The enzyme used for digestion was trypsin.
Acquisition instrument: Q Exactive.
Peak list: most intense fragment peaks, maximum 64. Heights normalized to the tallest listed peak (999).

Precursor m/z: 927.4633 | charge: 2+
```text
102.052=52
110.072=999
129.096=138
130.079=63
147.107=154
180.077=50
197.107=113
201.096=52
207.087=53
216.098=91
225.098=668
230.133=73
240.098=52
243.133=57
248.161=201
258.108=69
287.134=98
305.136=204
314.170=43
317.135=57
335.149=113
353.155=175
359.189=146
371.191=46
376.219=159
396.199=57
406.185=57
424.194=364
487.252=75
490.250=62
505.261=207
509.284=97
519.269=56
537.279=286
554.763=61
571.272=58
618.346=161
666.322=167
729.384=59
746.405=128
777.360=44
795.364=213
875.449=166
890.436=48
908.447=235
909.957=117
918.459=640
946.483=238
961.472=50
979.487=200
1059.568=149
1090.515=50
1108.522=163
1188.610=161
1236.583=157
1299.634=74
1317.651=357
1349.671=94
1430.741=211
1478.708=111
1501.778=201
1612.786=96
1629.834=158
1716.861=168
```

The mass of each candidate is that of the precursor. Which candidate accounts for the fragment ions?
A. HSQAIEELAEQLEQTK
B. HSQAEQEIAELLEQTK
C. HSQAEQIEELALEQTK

A, HSQAIEELAEQLEQTK.

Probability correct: 99%
Annotation: 110.072 -> imm. H; 225.098 -> b2; 918.459 -> p-H2O++; 424.194 -> b4; 1317.651 -> y11; 537.279 -> b5; 946.483 -> y8; 908.447 -> b8; 795.364 -> b7; 1430.741 -> y12; 505.261 -> y4; 248.161 -> y2; 1501.778 -> y13; 979.487 -> b9; 353.155 -> b3; 1716.861 -> y15; 666.322 -> b6; 875.449 -> y7; 1108.522 -> b10; 618.346 -> y5; 1188.610 -> y10; 376.219 -> y3; 1629.834 -> y14; 1236.583 -> b11; 1059.568 -> y9; 359.189 -> y3-NH3; 746.405 -> y6; 335.149 -> b3-H2O; 1478.708 -> b13; 287.134 -> internal-SQA; 509.284 -> a5; 1349.671 -> b12; 216.098 -> internal-SQ; 487.252 -> y4-H2O; 1299.634 -> y11-H2O; 258.108 -> internal-EQ; 490.250 -> b9++; 554.763 -> b10++; 729.384 -> y6-NH3; 243.133 -> internal-IE; 396.199 -> a4; 406.185 -> b4-H2O; 519.269 -> b5-H2O; 207.087 -> b2-H2O; 240.098 -> internal-EQ-H2O; 1090.515 -> b10-H2O; 961.472 -> b9-H2O; 890.436 -> b8-H2O; 371.191 -> internal-EQL; 777.360 -> b7-H2O; 314.170 -> internal-AIE